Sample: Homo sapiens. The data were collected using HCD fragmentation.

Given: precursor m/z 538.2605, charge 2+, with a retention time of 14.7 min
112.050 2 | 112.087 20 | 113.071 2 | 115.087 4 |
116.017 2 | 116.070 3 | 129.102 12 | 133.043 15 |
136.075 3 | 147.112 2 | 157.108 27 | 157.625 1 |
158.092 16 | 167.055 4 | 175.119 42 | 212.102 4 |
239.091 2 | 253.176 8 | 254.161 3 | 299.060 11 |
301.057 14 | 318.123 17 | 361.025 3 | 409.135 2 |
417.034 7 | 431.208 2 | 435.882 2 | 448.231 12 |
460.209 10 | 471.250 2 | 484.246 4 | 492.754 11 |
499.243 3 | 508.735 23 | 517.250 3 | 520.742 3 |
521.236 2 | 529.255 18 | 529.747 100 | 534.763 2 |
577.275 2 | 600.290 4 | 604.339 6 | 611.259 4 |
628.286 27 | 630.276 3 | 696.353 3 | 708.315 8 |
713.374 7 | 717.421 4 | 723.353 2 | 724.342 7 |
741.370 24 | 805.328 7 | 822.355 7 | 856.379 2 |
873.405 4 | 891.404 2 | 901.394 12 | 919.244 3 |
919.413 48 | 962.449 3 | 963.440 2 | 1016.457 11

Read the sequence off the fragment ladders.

The precursor, m/z 538.2605 with charge state 2+, has neutral mass 1074.506 Da.

From the C-terminus, the y series, with water plus one proton (19.018) as its origin:
y1 175.119: +156.101 = R
y3 448.231: +273.112 = a gap, perhaps C(+57.02) + L/I, or S + W
y4 577.275: +129.044 = E
y5 708.315: +131.040 = M
y6 822.355: +114.040 = N
y7 919.413: +97.058 = P
Gap between the last y ion and the whole peptide (MH+): 156.10 = R

b series, N-terminal residue first, counted from a proton (1.007):
b2 254.161: +253.154 = a gap, perhaps P + R
b4 499.243: +245.082 = a gap, perhaps M + N
b5 628.286: +129.043 = E
b6 741.370: +113.084 = L/I
b7 901.394: +160.024 = C(+57.02)
From the last b ion to the whole peptide (MH+, less water): 156.11 = R

The peptide in the match is RPNMELC(+57.02)R, at 1074.506 Da by calculation. The masses do not tell L from I, so that choice is not read from the ladders.

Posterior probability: 0.99
Peak assignments: 112.087 [imm(R-NH3)], 133.043 [imm(C(cam))], 157.108 [y1-H2O], 158.092 [y1-NH3], 175.119 [y1], 212.102 [internal PN], 254.161 [b2], 318.123 [y2-NH3], 431.208 [y3-NH3], 448.231 [y3], 460.209 [y7(2+)], 471.250 [a4], 499.243 [b4], 529.255 [precursor-H2O(2+)], 529.747 [precursor-NH3(2+)], 577.275 [y4], 600.290 [a5], 611.259 [b5-NH3], 628.286 [b5], 708.315 [y5], 713.374 [a6], 723.353 [b6-H2O], 724.342 [b6-NH3], 741.370 [b6], 805.328 [y6-NH3], 822.355 [y6], 873.405 [a7], 901.394 [b7], 919.413 [y7]